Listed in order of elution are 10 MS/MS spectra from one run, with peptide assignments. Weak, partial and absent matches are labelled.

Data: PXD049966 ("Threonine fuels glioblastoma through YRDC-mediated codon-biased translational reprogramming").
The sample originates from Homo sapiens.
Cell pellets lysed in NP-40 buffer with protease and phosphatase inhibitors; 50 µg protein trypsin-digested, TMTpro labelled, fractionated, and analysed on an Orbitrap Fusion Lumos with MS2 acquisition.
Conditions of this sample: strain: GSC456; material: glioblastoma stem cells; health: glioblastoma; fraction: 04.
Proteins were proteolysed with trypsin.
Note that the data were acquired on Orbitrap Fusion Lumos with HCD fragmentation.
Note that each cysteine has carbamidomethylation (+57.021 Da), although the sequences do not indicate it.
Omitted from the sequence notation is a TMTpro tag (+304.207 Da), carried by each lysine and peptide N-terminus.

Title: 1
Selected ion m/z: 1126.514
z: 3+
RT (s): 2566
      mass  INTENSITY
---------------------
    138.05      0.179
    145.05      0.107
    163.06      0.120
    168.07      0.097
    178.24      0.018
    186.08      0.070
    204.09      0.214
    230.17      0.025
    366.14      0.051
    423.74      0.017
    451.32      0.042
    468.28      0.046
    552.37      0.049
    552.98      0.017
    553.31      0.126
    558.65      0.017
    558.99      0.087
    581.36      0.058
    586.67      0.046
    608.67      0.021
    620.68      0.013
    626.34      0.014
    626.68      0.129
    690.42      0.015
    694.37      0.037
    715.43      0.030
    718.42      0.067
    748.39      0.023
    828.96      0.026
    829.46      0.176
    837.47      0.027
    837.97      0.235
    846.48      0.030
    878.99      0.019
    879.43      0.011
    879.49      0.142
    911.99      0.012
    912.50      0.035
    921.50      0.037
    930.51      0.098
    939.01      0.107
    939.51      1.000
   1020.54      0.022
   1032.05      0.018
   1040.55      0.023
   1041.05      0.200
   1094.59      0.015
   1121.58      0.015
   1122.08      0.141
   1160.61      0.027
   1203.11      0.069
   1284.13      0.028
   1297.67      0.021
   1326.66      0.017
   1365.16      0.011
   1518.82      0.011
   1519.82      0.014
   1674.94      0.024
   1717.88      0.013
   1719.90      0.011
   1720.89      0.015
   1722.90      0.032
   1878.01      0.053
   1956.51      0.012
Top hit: YIHQN(HexNAc2Hex8)YTK
Certainty: strong
Marked peaks:
138.05: HexNAc fragment oxonium
168.07: HexNAc-2H2O oxonium
186.08: HexNAc-H2O oxonium
204.09: HexNAc oxonium
366.14: HexHexNAc oxonium
423.74: b4(2+)
451.32: y1
468.28: b1
552.37: y2
558.99: Y0(3+)
581.36: b2
626.68: Y1(3+)
690.42: a3
694.37: Y2(3+)
715.43: y3
718.42: b3
748.39: Y3(3+)
837.97: Y0(2+)
846.48: b4
939.51: y5-H2O
1041.05: Y2(2+)
1094.59: y6
1122.08: Y3(2+)
1203.11: Y4(2+)
1284.13: Y5(2+)
1674.94: Y0
1878.01: Y1

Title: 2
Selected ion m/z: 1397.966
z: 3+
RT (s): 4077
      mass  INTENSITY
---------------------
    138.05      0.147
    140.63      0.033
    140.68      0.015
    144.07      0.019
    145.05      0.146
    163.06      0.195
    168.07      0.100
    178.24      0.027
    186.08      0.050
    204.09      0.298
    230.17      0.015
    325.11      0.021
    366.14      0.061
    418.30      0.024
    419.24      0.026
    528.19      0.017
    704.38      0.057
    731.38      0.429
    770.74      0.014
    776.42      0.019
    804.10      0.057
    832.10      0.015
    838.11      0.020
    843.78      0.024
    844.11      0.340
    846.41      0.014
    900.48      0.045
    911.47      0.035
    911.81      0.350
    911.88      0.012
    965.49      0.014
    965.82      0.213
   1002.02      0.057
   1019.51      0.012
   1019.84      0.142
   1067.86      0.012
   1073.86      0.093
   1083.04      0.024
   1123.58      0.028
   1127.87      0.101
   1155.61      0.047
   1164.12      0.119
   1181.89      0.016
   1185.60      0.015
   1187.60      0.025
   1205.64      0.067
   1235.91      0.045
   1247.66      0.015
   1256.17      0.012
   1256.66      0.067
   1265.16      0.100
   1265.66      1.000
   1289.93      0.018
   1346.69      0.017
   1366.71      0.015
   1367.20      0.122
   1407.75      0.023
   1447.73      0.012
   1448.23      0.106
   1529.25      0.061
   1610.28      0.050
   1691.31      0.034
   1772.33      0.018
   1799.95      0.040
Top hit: IN(HexNAc2Hex9)TTADEKDPTNPFR
Certainty: strong
Marked peaks:
138.05: HexNAc fragment oxonium
144.07: HexNAc fragment oxonium
168.07: HexNAc-2H2O oxonium
186.08: HexNAc-H2O oxonium
204.09: HexNAc oxonium
366.14: HexHexNAc oxonium
418.30: b1
419.24: y3
528.19: Hex2HexNAc oxonium
704.38: y9(2+)
731.38: y6
776.42: Y0(3+)
844.11: Y1(3+)
846.41: y7
911.81: Y2(3+)
965.82: Y3(3+)
1019.84: Y4(3+)
1073.86: Y5(3+)
1164.12: Y0(2+)
1265.66: Y1(2+)
1367.20: Y2(2+)
1407.75: y9
1448.23: Y3(2+)
1529.25: Y4(2+)
1610.28: Y5(2+)

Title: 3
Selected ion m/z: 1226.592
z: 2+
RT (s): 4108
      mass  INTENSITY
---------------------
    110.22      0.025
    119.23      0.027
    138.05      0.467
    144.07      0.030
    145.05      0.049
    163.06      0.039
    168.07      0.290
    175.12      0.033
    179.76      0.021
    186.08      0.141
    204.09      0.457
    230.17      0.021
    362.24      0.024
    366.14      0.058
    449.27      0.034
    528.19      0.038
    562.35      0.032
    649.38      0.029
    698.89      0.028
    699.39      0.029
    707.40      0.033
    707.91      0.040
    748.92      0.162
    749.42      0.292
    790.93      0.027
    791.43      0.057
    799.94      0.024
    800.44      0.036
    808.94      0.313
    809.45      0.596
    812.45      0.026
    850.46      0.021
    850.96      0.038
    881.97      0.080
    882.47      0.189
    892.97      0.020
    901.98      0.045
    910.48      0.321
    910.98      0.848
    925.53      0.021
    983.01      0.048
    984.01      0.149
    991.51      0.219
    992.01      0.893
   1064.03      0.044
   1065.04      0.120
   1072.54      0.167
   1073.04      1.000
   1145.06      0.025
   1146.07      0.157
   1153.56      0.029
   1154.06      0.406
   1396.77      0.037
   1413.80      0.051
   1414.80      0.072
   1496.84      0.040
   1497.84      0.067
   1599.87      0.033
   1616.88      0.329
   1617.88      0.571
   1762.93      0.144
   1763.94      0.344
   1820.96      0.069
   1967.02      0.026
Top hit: GSLSYLN(HexNAc2Hex3Fuc1)VTR
Certainty: strong
Marked peaks:
138.05: HexNAc fragment oxonium
144.07: HexNAc fragment oxonium
168.07: HexNAc-2H2O oxonium
175.12: y1
186.08: HexNAc-H2O oxonium
204.09: HexNAc oxonium
362.24: b1
366.14: HexHexNAc oxonium
449.27: b2
528.19: Hex2HexNAc oxonium
562.35: b3
649.38: b4
707.40: Y0(2+)
707.91: Y0(2+) M+1
808.94: Y1(2+)
809.45: Y1(2+) M+1
812.45: b5
881.97: Y1+Fuc(2+)
910.48: Y2(2+)
925.53: b6
991.51: Y3(2+)
1072.54: Y4(2+)
1153.56: Y5(2+)
1413.80: Y0
1414.80: Y0 M+1
1616.88: Y1
1617.88: Y1 M+1
1762.93: Y1+Fuc

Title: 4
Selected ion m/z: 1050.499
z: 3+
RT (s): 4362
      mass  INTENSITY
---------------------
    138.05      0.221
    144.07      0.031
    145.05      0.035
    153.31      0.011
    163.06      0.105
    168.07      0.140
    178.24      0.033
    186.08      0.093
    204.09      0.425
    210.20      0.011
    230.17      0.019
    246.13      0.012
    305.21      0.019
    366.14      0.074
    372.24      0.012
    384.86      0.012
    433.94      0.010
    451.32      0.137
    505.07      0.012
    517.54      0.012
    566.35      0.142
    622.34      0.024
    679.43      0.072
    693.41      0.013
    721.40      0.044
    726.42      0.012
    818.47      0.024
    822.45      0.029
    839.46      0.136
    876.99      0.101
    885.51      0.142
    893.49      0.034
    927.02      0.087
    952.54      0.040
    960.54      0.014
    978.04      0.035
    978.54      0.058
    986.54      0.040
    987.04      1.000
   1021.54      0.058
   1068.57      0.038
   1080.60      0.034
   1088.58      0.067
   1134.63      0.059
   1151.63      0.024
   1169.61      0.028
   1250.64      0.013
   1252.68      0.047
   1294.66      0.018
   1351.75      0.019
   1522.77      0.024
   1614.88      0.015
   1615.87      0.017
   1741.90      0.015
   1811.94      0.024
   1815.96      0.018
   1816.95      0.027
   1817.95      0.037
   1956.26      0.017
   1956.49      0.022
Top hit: N(HexNAc2Hex6)VTAQICIDK picked at isotope +1
Certainty: strong
Marked peaks:
138.05: HexNAc fragment oxonium
144.07: HexNAc fragment oxonium
168.07: HexNAc-2H2O oxonium
186.08: HexNAc-H2O oxonium
204.09: HexNAc oxonium
305.21: tag ion
366.14: HexHexNAc oxonium
451.32: y1
566.35: y2
679.43: y3
818.47: b5
839.46: y4
885.51: Y0(2+)
952.54: y5
987.04: Y1(2+)
1080.60: y6
1088.58: Y2(2+)
1151.63: y7
1169.61: Y3(2+)
1250.64: Y4(2+)
1252.68: y8
1351.75: y9

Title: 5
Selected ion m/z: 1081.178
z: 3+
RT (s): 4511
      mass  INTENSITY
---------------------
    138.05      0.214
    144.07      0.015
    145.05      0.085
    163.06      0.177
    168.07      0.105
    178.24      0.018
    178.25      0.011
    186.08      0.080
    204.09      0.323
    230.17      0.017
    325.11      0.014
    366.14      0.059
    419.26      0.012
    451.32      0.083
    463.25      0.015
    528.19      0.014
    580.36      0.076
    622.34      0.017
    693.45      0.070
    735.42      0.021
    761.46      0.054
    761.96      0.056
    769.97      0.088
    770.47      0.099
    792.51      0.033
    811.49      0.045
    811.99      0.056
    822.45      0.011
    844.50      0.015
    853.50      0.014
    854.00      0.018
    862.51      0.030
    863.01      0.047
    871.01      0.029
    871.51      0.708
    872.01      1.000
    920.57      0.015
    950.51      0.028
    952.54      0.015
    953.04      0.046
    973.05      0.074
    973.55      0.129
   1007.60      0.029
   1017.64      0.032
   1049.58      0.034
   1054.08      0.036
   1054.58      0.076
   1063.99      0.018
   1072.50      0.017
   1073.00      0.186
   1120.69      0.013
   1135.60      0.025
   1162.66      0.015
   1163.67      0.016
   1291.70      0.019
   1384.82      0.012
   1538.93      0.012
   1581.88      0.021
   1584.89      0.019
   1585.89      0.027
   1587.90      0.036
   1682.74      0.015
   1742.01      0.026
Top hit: N(HexNAc2Hex8)ISQVLEK
Certainty: strong
Marked peaks:
138.05: HexNAc fragment oxonium
144.07: HexNAc fragment oxonium
168.07: HexNAc-2H2O oxonium
186.08: HexNAc-H2O oxonium
204.09: HexNAc oxonium
366.14: HexHexNAc oxonium
419.26: b1
451.32: y1
528.19: Hex2HexNAc oxonium
580.36: y2
693.45: y3
769.97: Y0(2+)
770.47: Y0(2+) M+1
792.51: y4
871.51: Y1(2+)
872.01: Y1(2+) M+1
920.57: y5
973.05: Y2(2+)
973.55: Y2(2+) M+1
1007.60: y6
1054.08: Y3(2+)
1054.58: Y3(2+) M+1
1120.69: y7
1538.93: Y0
1742.01: Y1

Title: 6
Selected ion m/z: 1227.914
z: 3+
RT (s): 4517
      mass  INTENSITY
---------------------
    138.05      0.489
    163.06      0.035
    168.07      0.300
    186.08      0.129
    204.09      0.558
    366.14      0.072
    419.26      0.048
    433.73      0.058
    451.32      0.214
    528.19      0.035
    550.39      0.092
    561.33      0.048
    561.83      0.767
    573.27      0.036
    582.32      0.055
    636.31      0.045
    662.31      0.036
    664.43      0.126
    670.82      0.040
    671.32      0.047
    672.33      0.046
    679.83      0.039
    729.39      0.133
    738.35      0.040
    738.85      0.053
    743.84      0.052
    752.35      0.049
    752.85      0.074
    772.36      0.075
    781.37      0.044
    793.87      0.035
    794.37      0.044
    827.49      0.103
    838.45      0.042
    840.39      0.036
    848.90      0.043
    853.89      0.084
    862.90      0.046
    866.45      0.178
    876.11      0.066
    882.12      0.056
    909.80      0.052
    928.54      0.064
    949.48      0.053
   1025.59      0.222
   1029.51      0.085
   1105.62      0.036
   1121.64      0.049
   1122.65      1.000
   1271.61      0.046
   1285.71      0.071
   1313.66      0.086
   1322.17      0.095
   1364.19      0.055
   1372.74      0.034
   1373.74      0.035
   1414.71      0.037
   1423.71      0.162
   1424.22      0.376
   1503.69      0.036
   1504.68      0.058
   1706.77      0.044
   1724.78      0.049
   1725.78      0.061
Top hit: NYFHYNQSYPPTYNVK carrying about 1038 Da of N-glycan of unsettled composition
Certainty: strong
Marked peaks:
138.05: HexNAc fragment oxonium
168.07: HexNAc-2H2O oxonium
186.08: HexNAc-H2O oxonium
204.09: HexNAc oxonium
366.14: HexHexNAc oxonium
419.26: b1
433.73: b4(2+)
451.32: y1
528.19: Hex2HexNAc oxonium
550.39: y2
561.83: y7(2+)
573.27: int PPTYN
582.32: b2
636.31: b7(2+)
664.43: y3
670.82: b8-H2O(2+)
671.32: b8-NH3(2+)
672.33: int PPTYNV
679.83: b8(2+)
729.39: b3
752.35: b9-H2O(2+)
752.85: b9-NH3(2+)
827.49: y4
838.45: a4
866.45: b4
928.54: y5
949.48: y13-NH3(2+)
1025.59: y6
1029.51: b5
1105.62: y7-NH3
1122.65: y7
1271.61: b7
1285.71: y8
1322.17: Y0(2+)
1372.74: y9
1373.74: y9 M+1
1423.71: Y1(2+)
1424.22: Y1(2+) M+1
1503.69: b9-H2O
1504.68: b9-NH3

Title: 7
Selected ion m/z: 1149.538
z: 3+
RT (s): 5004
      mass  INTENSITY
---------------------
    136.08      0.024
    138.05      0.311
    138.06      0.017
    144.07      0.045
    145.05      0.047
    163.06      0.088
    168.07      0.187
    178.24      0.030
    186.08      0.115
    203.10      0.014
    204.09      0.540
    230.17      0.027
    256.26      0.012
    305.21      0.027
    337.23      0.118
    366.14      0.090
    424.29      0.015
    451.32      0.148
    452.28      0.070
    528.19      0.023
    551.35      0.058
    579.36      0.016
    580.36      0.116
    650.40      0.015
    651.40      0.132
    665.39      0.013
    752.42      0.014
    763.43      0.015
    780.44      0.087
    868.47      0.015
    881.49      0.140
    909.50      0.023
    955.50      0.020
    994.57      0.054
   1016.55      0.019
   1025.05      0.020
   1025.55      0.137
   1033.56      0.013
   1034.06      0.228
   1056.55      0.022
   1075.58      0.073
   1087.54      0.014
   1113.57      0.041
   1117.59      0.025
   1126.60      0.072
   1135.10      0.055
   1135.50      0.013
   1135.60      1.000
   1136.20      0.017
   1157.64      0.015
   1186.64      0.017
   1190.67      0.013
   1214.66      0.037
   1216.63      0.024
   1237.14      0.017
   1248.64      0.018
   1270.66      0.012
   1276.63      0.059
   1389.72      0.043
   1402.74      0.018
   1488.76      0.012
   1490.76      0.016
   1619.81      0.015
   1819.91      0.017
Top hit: FVN(HexNAc2Hex6)STGYLTEAEK picked at isotope +1
Certainty: strong
Marked peaks:
136.08: imm Y
138.05: HexNAc fragment oxonium
144.07: HexNAc fragment oxonium
168.07: HexNAc-2H2O oxonium
186.08: HexNAc-H2O oxonium
204.09: HexNAc oxonium
305.21: tag ion
366.14: HexHexNAc oxonium
424.29: a1
451.32: y1
452.28: b1
528.19: Hex2HexNAc oxonium
551.35: b2
580.36: y2
651.40: y3
665.39: b3
752.42: b4
780.44: y4
881.49: y5
994.57: y6
1034.06: Y0(2+)
1135.60: Y1(2+)
1157.64: y7
1186.64: b8
1214.66: y8
1237.14: Y2(2+)
1270.66: b9-NH3
1402.74: y10

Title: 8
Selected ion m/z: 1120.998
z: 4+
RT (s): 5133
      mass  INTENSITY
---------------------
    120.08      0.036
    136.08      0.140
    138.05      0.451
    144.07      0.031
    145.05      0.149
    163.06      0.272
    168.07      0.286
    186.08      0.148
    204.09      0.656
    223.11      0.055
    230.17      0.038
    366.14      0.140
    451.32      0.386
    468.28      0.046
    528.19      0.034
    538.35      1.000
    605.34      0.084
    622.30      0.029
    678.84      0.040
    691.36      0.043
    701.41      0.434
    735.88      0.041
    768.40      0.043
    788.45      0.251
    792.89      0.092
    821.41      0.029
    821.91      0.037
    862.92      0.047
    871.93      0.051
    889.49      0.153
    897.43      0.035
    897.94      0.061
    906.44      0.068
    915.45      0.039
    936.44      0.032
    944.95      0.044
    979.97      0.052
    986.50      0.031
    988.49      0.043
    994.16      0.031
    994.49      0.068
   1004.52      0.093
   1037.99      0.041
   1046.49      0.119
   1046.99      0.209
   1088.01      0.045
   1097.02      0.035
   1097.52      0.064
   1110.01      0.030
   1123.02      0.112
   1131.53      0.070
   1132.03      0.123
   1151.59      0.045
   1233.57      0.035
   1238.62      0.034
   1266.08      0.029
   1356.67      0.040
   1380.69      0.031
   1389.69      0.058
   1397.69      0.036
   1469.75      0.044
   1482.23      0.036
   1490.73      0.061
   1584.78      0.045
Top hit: not identified

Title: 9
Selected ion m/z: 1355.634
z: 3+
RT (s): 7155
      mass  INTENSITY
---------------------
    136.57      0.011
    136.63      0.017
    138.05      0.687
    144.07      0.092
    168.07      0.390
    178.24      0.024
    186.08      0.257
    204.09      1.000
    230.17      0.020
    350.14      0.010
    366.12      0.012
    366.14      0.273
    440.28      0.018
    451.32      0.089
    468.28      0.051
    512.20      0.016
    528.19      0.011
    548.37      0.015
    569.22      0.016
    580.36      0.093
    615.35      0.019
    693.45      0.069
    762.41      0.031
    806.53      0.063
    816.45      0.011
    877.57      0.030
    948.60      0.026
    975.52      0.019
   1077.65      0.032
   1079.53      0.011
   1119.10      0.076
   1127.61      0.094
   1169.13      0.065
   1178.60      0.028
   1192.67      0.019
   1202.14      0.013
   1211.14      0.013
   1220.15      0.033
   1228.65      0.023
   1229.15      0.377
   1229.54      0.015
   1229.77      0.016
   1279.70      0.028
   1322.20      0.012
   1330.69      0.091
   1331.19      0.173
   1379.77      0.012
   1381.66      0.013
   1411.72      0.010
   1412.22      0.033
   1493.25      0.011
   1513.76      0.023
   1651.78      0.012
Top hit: YFFN(HexNAc5Hex4Fuc1)VSDEAALLEK picked at isotope +1
Certainty: strong
Marked peaks:
138.05: HexNAc fragment oxonium
144.07: HexNAc fragment oxonium
168.07: HexNAc-2H2O oxonium
186.08: HexNAc-H2O oxonium
204.09: HexNAc oxonium
366.14: HexHexNAc oxonium
440.28: a1
451.32: y1
468.28: b1
512.20: HexHexNAcFuc oxonium
528.19: Hex2HexNAc oxonium
580.36: y2
615.35: b2
693.45: y3
762.41: b3
806.53: y4
877.57: y5
948.60: y6
975.52: b5
1077.65: y7
1127.61: Y0(2+)
1192.67: y8
1229.15: Y1(2+)
1279.70: y9
1330.69: Y2(2+)
1331.19: Y2(2+) M+1
1411.72: Y3(2+)
1412.22: Y3(2+) M+1

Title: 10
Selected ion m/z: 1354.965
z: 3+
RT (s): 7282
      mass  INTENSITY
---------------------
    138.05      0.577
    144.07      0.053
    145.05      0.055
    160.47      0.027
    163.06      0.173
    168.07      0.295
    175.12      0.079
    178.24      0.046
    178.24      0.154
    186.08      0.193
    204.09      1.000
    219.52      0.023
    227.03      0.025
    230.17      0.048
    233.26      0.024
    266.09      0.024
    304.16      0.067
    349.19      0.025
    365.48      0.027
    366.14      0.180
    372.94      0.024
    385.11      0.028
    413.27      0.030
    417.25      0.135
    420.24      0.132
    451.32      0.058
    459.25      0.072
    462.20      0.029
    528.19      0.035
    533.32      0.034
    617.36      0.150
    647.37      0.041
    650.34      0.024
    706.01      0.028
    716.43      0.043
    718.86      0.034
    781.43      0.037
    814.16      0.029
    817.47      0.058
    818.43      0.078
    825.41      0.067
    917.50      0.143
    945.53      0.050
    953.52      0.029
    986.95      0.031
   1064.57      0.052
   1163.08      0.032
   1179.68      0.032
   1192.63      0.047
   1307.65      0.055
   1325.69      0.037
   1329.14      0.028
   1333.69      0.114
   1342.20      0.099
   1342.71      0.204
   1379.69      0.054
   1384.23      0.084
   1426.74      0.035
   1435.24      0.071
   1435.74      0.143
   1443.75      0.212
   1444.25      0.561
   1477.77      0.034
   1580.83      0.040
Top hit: DLNGNVFQDAVFN(HexNAc2Hex6)QTVTVIER picked at isotope +1
Certainty: strong
Marked peaks:
138.05: HexNAc fragment oxonium
144.07: HexNAc fragment oxonium
168.07: HexNAc-2H2O oxonium
175.12: y1
186.08: HexNAc-H2O oxonium
204.09: HexNAc oxonium
304.16: y2
366.14: HexHexNAc oxonium
413.27: int VTVI
417.25: y3
420.24: b1
462.20: int FQDA
528.19: Hex2HexNAc oxonium
533.32: b2
617.36: y5
647.37: b3
716.43: y6
817.47: y7
818.43: b5
917.50: b6
945.53: y8
1064.57: b7
1192.63: b8
1307.65: b9
1342.20: Y0(2+)
1342.71: Y0(2+) M+1
1443.75: Y1(2+)
1444.25: Y1(2+) M+1
1477.77: b11